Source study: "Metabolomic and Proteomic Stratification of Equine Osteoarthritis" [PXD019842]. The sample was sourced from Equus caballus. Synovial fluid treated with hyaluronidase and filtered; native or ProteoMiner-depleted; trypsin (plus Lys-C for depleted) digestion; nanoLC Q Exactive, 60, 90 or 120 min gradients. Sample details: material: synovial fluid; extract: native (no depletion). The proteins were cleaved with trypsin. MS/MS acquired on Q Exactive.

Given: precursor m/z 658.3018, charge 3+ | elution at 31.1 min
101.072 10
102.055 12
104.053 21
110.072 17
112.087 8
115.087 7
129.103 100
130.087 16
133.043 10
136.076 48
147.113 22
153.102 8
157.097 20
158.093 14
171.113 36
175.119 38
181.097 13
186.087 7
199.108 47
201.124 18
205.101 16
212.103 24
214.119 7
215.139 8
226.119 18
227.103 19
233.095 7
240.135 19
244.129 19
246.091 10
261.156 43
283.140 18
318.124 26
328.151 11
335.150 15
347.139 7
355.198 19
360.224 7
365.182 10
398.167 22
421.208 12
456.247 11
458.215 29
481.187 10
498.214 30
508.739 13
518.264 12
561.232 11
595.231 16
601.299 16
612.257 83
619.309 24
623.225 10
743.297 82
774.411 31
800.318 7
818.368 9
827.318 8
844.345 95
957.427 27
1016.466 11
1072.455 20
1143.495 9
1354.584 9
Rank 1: TPEKYPNADLTMNYC(cam)R 99%
Explained intensity: 68%; Bond coverage: 13 of 15; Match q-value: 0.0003; Species: Equus caballus; Precursor neutral mass: 1971.884 Da; Residues the ladder does not order: T1-P2, P6-N7
Assignments: 102.055 (E immonium), 104.053 (M immonium), 112.087 (R-NH3 immonium), 133.043 (C(cam) immonium), 136.076 (Y immonium), 158.093 (y1-NH3), 171.113 (a2), 175.119 (y1), 181.097 (b2-H2O), 186.087 (internal NA), 199.108 (b2), 205.101 (internal TM-CO), 212.103 (internal PN), 215.139 (internal LT), 227.103 (internal PE), 233.095 (internal TM), 246.091 (internal MN), 283.140 (internal PNA), 318.124 (y2-NH3), 328.151 (b3), 335.150 (y2), 347.139 (internal TMN), 355.198 (internal PEK), 398.167 (internal PNAD), 421.208 (internal EKY), 456.247 (b4), 481.187 (y3-NH3), 498.214 (y3), 508.739 (b9^2+), 518.264 (internal PEKY), 595.231 (y4-NH3), 601.299 (b5-H2O), 612.257 (y4), 619.309 (b5), 743.297 (y5), 827.318 (y6-NH3), 844.345 (y6), 957.427 (y7), 1016.466 (b9), 1072.455 (y8), 1143.495 (y9), 1354.584 (y11)